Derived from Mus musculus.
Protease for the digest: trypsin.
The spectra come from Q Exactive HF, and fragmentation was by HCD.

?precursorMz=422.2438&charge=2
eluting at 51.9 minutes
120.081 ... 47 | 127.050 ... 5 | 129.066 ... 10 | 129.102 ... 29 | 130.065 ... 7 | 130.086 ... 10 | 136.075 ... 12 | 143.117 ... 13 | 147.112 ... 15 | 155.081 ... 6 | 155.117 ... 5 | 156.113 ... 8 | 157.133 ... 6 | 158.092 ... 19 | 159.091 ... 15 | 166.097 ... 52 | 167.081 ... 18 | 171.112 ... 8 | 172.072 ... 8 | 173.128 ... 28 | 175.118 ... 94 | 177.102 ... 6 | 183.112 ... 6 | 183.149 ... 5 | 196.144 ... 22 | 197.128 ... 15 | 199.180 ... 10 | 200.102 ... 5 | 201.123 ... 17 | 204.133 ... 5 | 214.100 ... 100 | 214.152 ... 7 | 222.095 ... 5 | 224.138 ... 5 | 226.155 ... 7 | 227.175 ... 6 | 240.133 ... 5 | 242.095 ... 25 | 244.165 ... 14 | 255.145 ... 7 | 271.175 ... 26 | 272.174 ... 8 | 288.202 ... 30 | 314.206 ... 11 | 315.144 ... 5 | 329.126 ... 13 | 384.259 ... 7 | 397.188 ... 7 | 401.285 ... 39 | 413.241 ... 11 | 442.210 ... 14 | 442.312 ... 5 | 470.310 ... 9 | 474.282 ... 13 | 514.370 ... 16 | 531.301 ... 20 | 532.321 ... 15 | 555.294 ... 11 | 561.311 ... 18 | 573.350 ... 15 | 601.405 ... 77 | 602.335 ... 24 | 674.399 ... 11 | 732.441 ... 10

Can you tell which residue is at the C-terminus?
Arginine (R)

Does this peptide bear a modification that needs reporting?
No, there is none to report.

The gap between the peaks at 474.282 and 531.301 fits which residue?
They sit 57.019 apart, and that matches glycine (G) (residue mass 57.021).

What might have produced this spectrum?
QLAGWLR - 99%

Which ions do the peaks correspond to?
158.092 (y(1)-NH3), 159.091 (W immonium), 175.118 (y(1)), 214.152 (a(2)), 224.138 (b(2)-H2O), 271.175 (y(2)-NH3), 288.202 (y(2)), 315.144 (internal AGW), 413.241 (precursor-H2O^2), 474.282 (y(3)), 531.301 (y(4)), 602.335 (y(5))